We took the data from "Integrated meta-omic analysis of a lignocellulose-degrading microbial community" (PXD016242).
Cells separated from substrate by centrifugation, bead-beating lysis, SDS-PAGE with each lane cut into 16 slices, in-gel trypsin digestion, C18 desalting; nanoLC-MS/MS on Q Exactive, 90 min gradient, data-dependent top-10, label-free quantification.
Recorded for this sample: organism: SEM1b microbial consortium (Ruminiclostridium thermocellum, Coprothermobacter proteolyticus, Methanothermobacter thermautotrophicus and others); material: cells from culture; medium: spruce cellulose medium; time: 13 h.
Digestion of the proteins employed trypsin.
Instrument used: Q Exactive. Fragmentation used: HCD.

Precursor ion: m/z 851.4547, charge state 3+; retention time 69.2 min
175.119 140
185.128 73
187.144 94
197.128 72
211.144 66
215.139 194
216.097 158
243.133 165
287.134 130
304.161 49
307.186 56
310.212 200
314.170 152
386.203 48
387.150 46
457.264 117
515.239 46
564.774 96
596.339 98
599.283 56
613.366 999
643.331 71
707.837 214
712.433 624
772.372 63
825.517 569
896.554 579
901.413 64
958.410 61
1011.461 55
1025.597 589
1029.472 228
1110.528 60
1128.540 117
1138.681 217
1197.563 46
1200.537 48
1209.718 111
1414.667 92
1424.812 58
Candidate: ITIEGEEEQVSQALEAIVPLVER (confidence 99%)
Monoisotopic mass: 2551.3381 Da
Matched intensity: 92%
Protein's organism: Coprothermobacter proteolyticus
Precursor neutral mass: 2551.342 Da
Stretches of unproven order: I1-T2, I3-E4, G5-E6, S11-Q12, P19-V21
Peak identities: 613.366: y5 | 712.433: y6 | 1025.597: y9 | 896.554: y8 | 825.517: y7 | 1029.472: b9 | 1138.681: y10 | 310.212: b3-H2O | 215.139: b2 | 243.133: int. IE | 216.097: int. SQ | 314.170: int. ALE | 175.119: y1 | 287.134: y2-NH3 | 1128.540: b10 | 457.264: b4 | 1209.718: y11 | 596.339: y5-NH3 | 187.144: a2 | 1414.667: b13 | 185.128: int. AL | 197.128: b2-H2O | 643.331: b6 | 211.144: int. PL | 901.413: b8 | 772.372: b7 | 1110.528: b10-H2O | 1424.812: y13 | 307.186: y5 2+ | 1011.461: b9-H2O | 304.161: y2 | 386.203: y3-NH3 | 1197.563: b11-H2O | 387.150: int. EEQ